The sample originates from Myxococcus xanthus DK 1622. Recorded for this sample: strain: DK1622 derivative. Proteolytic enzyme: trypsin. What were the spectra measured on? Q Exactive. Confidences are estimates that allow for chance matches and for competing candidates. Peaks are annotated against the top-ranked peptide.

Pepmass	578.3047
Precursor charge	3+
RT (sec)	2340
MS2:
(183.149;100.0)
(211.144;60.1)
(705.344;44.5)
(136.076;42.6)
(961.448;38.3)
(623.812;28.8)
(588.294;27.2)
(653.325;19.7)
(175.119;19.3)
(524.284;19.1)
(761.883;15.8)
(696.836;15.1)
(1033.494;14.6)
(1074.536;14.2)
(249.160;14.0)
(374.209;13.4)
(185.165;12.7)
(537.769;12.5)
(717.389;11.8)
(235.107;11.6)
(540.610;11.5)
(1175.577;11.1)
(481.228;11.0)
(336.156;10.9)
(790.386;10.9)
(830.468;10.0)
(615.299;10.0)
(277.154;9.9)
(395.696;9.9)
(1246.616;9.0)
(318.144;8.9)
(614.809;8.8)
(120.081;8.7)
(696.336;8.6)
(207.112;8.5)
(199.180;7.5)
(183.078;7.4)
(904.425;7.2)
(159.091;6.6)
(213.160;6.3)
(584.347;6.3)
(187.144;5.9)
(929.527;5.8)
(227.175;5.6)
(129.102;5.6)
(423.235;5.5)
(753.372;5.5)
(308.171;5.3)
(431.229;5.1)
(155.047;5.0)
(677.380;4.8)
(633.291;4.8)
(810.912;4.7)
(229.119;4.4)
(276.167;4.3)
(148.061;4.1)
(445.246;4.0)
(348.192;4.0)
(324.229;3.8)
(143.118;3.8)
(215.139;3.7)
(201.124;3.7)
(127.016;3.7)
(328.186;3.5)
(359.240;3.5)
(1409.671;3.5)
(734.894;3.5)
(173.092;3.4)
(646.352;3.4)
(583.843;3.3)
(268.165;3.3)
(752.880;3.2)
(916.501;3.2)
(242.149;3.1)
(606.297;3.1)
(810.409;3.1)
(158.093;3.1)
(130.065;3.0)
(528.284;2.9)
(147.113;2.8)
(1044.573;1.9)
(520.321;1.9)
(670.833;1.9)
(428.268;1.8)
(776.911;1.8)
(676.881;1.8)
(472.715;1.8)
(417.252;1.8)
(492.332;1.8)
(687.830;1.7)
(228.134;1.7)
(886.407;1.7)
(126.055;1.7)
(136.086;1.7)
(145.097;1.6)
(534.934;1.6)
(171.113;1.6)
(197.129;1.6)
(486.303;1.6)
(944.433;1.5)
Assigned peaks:
120.08 F immonium
136.08 Y immonium
143.12 internal LG-CO
145.10 internal AT-CO
158.09 y1-NH3
171.11 internal LG
173.09 internal AT
175.12 y1
183.15 a2
187.14 internal TL-CO
197.13 internal TL-H2O
207.11 internal YA-CO
211.14 b2
215.14 internal TL
235.11 internal YA
249.16 internal LY-CO
276.17 y2
277.15 internal LY
318.14 internal YAT-H2O
324.23 b3
336.16 internal YAT
348.19 internal LYA
374.21 internal PLY
395.70 y6²⁺
423.24 y3
445.25 internal PLYA
472.72 y8-NH3²⁺
481.23 y8²⁺
524.28 y4
537.77 y9²⁺
540.61 y14³⁺
588.29 y10²⁺
614.81 y11-H2O²⁺
615.30 y11-NH3²⁺
623.81 y11²⁺
653.33 y5
696.34 y12-H2O²⁺
696.84 y12-NH3²⁺
705.34 y12²⁺
752.88 y13-H2O²⁺
753.37 y13-NH3²⁺
761.88 y13²⁺
790.39 y6
810.41 y14²⁺
810.91 y14²⁺ 13C
904.43 y7
961.45 y8
1074.54 y9
1175.58 y10
1246.62 y11
1409.67 y12
Peptide matches: {"IPLYATLGNHETFTR": 0.99}
Modifications: none
Precursor mass error: -1.2 ppm
Intensity explained: 77%
Bond coverage: 14 of 14
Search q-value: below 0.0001
Protein's organism: Myxococcus xanthus
Observed mass: 1731.892 Da